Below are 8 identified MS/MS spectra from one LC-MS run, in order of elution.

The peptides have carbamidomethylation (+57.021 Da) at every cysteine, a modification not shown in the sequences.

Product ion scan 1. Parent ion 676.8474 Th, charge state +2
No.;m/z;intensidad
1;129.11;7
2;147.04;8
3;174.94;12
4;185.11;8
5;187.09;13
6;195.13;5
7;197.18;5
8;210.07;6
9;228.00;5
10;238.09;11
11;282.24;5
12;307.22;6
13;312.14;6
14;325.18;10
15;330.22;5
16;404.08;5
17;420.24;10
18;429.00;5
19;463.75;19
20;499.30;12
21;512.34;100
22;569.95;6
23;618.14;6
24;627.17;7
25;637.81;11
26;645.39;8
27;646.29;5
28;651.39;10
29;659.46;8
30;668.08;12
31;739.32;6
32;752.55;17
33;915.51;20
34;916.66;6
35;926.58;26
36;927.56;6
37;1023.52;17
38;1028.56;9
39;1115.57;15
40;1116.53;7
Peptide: LTDPPGLCPGPTK
Confidence in the match: 99%
Other possibilities: none
Neutral mass: 1351.680 Da
Marked peaks:
- y1, 147.04
- y5, 499.30
- y6, 659.46
- y9, 926.58
- y9²⁺, 463.75
- y10, 1023.52
- y10²⁺, 512.34
- y11²⁺, 569.95
- b3, 330.22
- y1-H2O, 129.11
- b2-H2O, 197.18
- b3-H2O, 312.14
- a2, 187.09
- parent-H2O²⁺, 668.08
- y9+i, 927.56

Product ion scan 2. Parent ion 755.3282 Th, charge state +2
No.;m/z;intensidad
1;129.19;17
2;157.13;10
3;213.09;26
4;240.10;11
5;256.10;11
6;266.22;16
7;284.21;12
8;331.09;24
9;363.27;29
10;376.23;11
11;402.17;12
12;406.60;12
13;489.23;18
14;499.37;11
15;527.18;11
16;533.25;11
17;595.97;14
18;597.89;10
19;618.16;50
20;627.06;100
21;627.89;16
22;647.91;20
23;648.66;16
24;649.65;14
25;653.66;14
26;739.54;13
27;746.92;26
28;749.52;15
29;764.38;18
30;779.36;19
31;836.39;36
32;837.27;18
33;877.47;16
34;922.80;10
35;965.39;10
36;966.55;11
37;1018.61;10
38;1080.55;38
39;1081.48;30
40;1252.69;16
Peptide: DTGGVDEGMDGISTR
Confidence in the match: 99%
Other possibilities: none
Neutral mass: 1508.642 Da
Marked peaks:
- y3, 363.27
- y5, 533.25
- y7, 779.36
- y8, 836.39
- y9, 965.39
- y10, 1080.55
- b4, 331.09
- y1-H2O, 157.13
- b3-H2O, 256.10
- b6-H2O, 527.18
- a5, 402.17
- y8+i, 837.27
- y10+i, 1081.48

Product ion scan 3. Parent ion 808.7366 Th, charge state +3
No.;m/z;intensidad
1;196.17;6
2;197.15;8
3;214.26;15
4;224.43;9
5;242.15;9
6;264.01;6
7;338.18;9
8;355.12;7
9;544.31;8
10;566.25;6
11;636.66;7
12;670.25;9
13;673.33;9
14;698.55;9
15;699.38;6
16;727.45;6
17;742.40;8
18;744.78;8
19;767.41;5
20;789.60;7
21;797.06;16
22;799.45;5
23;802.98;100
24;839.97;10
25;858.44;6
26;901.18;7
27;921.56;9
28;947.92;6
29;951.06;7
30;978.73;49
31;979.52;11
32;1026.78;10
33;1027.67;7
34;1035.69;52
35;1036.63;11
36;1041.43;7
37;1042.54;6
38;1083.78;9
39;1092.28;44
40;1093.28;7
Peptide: QLINGGYTTRPSYDNAEQQLR
Confidence in the match: 99%
Other possibilities: none
Neutral mass: 2423.188 Da
Marked peaks:
- y4, 544.31
- y5, 673.33
- y7, 858.44
- y13²⁺, 789.60
- y14²⁺, 839.97
- y15²⁺, 921.56
- y17²⁺, 978.73
- y18²⁺, 1035.69
- y19²⁺, 1092.28
- b2, 242.15
- b3, 355.12
- y6-NH3, 727.45
- b3-NH3, 338.18
- b6-NH3, 566.25
- a2, 214.26
- y18-H2O²⁺ or y18-NH3²⁺, 1026.78
- parent-H2O³⁺, 802.98

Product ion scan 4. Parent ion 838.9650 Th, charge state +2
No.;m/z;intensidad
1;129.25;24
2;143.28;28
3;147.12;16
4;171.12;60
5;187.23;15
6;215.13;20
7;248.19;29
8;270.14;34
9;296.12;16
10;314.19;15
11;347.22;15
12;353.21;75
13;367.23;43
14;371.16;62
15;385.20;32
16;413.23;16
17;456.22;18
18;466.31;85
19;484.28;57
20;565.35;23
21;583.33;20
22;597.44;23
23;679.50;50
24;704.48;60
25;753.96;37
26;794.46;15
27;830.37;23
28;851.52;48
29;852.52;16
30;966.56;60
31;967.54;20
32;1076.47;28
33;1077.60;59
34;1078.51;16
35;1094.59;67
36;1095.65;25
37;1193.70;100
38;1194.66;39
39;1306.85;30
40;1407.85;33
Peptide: AVVTLVQDGDGFKVTK
Confidence in the match: 99%
Other possibilities: none
Neutral mass: 1675.915 Da
Marked peaks:
- y1, 147.12
- y2, 248.19
- y3, 347.22
- y6, 679.50
- y7, 794.46
- y8, 851.52
- y9, 966.56
- y10, 1094.59
- y11, 1193.70
- y11²⁺, 597.44
- y12, 1306.85
- y13, 1407.85
- y13²⁺, 704.48
- y14²⁺, 753.96
- b2, 171.12
- b3, 270.14
- b4, 371.16
- b5, 484.28
- b6, 583.33
- y1-H2O, 129.25
- y10-NH3, 1077.60
- b4-H2O, 353.21
- b5-H2O, 466.31
- b6-H2O, 565.35
- a2, 143.28
- a5, 456.22
- y8+i, 852.52
- y9+i, 967.54
- y10-NH3+i, 1078.51
- y10+i, 1095.65
- y11+i, 1194.66

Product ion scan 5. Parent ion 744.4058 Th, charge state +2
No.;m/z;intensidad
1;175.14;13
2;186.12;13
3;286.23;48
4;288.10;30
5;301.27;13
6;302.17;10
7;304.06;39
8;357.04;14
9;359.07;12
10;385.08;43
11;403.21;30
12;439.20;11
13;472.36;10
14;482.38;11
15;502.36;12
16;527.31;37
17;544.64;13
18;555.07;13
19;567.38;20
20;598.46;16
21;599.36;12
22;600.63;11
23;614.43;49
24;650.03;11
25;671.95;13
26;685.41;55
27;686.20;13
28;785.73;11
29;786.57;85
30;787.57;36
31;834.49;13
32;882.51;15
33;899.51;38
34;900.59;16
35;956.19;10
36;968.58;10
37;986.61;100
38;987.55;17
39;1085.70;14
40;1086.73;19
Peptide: SDTVVSLTASPAAIR
Confidence in the match: 99%
Other possibilities: none
Neutral mass: 1486.797 Da
Marked peaks:
- y1, 175.14
- y2, 288.10
- y5, 527.31
- y6, 614.43
- y7, 685.41
- y8, 786.57
- y9, 899.51
- y10, 986.61
- y11, 1085.70
- b3, 304.06
- b4, 403.21
- b5, 502.36
- y9-NH3, 882.51
- y10-H2O, 968.58
- y8+i, 787.57
- y9+i, 900.59
- y10+i, 987.55

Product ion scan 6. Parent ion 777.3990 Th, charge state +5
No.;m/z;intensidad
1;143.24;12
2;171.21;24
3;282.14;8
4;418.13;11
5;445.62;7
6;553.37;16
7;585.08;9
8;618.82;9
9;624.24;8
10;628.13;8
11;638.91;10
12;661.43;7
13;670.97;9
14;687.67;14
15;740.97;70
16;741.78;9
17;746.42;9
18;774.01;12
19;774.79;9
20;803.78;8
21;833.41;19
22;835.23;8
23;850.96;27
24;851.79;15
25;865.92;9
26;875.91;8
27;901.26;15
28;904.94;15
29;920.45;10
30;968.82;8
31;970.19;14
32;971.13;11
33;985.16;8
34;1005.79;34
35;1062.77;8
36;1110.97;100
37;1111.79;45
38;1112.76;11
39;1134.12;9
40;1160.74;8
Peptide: VAVTLANGERQDYFVPLAVEEGREDETLLDHAVAR
Confidence in the match: 90%
Other possibilities: none
Neutral mass: 3881.959 Da
Marked peaks:
- y5, 553.37
- y17²⁺, 970.19
- y18²⁺, 1005.79
- y18³⁺, 670.97
- y20³⁺, 740.97
- y30³⁺, 1134.12
- b2, 171.21
- b12²⁺, 628.13
- a2, 143.24
- y16²⁺ or b25³⁺, 920.45
- y20²⁺ or b30³⁺, 1110.97

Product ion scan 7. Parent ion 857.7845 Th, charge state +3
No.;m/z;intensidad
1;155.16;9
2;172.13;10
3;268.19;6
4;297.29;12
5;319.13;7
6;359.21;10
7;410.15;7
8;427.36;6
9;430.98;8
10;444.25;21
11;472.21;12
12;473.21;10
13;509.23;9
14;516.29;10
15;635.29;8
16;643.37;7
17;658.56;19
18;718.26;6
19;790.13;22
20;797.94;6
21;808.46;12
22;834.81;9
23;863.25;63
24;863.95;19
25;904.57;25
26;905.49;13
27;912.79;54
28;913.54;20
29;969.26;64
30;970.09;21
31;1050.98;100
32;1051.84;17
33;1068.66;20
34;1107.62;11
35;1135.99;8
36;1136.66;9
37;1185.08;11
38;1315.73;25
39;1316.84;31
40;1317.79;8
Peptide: FGPGLYLVGGGTHPGSGLPVIYEGAR
Confidence in the match: 90%
Other possibilities: none
Neutral mass: 2570.332 Da
Marked peaks:
- y9²⁺, 509.23
- y13, 1315.73
- y13²⁺, 658.56
- y18²⁺, 863.25
- y19²⁺, 912.79
- y20²⁺, 969.26
- y21²⁺, 1050.98
- y23²⁺, 1135.99
- y24³⁺, 790.13
- b4, 359.21
- b5, 472.21
- b6, 635.29
- y17²⁺ or b18²⁺, 834.81
- b9 or y8, 904.57

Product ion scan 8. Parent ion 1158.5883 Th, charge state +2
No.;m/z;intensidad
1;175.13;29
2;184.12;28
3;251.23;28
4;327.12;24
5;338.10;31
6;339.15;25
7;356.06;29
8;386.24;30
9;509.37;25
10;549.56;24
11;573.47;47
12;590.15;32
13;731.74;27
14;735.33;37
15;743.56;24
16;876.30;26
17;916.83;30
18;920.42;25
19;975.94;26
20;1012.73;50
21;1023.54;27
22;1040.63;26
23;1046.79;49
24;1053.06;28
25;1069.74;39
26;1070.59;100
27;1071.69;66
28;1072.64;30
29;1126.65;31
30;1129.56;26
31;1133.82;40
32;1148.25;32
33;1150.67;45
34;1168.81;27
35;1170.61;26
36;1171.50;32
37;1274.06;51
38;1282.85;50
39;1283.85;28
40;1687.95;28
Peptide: NPGSYACGIDLVGPANLETLVR
Confidence in the match: 90%
Other possibilities: none
Neutral mass: 2315.162 Da
Marked peaks:
- y1, 175.13
- y9, 1012.73
- y10, 1069.74
- y11, 1168.81
- y20²⁺, 1053.06
- b4, 356.06
- b6, 590.15
- b9, 920.42
- b11, 1148.25
- b3-H2O, 251.23
- b4-H2O, 338.10
- a2, 184.12

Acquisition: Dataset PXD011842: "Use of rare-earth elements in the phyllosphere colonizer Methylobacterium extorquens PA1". Material from Methylorubrum extorquens PA1 was analysed. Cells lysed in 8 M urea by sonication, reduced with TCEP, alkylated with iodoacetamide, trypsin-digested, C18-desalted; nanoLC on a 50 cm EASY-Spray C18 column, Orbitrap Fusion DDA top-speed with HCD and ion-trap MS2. Conditions of this sample: strain: PA1; material: bacterial cells. Enzyme used for proteolysis: trypsin. Run on Orbitrap Fusion, fragmented with HCD. Low-resolution MS/MS; allow 0.5 m/z on fragment masses.